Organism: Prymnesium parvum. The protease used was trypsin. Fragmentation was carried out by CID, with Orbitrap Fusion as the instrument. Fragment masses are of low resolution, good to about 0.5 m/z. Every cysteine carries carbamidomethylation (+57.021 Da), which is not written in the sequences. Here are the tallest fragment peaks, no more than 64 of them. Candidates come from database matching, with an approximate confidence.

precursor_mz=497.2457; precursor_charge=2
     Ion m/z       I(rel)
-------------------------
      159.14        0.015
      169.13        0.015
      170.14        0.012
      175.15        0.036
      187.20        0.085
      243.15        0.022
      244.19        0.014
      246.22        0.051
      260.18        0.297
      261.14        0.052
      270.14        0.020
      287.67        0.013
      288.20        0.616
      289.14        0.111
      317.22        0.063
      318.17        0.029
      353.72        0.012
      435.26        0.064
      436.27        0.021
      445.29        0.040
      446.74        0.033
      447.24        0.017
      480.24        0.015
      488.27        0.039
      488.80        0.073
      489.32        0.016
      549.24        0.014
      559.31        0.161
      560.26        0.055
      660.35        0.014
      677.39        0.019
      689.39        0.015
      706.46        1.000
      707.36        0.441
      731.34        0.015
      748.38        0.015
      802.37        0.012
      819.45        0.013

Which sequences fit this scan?
TWFNQAAR 99%

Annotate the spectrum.
706.46 → y6
288.20 → b2
707.36 → y6 iso1
260.18 → a2
559.31 → y5
435.26 → b3
317.22 → y3
560.26 → y5 iso1
246.22 → y2
445.29 → y4
488.27 → precursor-H2O++
175.15 → y1
446.74 → y7++
436.27 → b3 iso1
270.14 → b2-H2O
677.39 → b5
748.38 → b6
819.45 → b7

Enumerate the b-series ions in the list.
b2, b3, b5, b6 and b7.

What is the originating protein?
60S ribosomal protein L13 (AB1Y20_017154, A0AB34IBJ8), residues 24 to 31.

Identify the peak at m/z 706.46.
m/z 706.46 represents y6, namely the last 6 residues (FNQAAR), charge 1+.

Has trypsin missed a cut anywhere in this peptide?
It has none.